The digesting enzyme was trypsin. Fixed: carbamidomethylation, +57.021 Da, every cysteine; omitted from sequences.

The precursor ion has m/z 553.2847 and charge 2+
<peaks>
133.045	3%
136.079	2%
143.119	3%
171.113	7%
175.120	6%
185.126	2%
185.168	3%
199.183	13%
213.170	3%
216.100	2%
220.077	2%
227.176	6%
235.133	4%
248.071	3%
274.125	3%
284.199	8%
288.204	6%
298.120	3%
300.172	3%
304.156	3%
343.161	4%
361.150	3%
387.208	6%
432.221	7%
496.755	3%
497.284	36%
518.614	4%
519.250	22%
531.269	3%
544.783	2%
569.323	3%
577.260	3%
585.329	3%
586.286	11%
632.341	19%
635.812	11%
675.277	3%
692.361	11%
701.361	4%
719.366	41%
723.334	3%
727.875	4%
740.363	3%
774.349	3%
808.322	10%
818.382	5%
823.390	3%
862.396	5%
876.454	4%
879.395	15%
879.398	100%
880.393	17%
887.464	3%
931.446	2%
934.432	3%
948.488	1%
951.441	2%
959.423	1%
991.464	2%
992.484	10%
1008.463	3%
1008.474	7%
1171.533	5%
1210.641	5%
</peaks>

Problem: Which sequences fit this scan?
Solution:
1. LLCSISQER - high, 99%

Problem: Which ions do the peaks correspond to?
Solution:
879.40 y7
719.37 y6
519.25 y4
632.34 y5
880.39 y7 isotope
199.18 a2
992.48 y8
432.22 y3
227.18 b2
387.21 b3
175.12 y1
862.40 y7-NH3
701.36 y6-H2O
569.32 b5-H2O
248.07 int. CS
274.13 int. LC
304.16 y2
361.15 int. LCS
496.76 y8++
133.05 Imm-C(cam)
216.10 int. SQ
931.45 b8
220.08 int. CS-CO
544.78 parent-NH3++

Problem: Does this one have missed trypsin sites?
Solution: Zero.